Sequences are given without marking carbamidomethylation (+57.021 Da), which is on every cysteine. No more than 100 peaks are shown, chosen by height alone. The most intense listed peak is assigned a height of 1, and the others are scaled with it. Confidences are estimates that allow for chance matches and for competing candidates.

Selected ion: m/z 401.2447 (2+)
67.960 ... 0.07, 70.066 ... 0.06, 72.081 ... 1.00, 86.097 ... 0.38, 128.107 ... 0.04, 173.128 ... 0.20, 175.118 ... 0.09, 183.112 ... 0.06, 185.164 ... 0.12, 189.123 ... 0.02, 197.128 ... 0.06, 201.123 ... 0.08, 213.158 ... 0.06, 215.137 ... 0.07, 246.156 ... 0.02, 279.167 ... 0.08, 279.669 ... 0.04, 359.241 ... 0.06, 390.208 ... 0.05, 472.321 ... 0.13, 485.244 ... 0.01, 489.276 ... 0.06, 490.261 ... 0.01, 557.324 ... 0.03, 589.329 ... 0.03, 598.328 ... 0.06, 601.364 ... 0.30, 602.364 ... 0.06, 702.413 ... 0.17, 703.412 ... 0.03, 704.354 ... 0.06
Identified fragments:
- 72.081: imm. V
- 86.097: imm. L/I
- 173.128: a2
- 175.118: y1
- 183.112: b2-H2O
- 201.123: b2
- 246.156: y2
- 359.241: y3
- 472.321: y4
- 601.364: y5
- 602.364: y5 13C
- 702.413: y6
- 703.412: y6 13C
Suggested sequence: VTELLAR
Estimated probability: 0.99
PTMs: none | Theoretical neutral mass: 800.4756 Da | Intensity explained: 73% | Cleavages seen: 6 of 6 | Protein match: Methionine import ATP-binding protein MetN 1 (metN1, Q88RL5) | Position in protein: 122-128 | Neutral mass: 800.475 Da

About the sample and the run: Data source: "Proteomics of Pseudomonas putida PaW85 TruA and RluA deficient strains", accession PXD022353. Taxon: Pseudomonas putida KT2440. Sample conditions: strain: PaW85 (KT2440 isogenic); material: whole cells; genotype: wild type; medium: M9 glucose + casamino acids; time: mid-log phase. The digesting enzyme was trypsin. Source instrument: LTQ Orbitrap XL.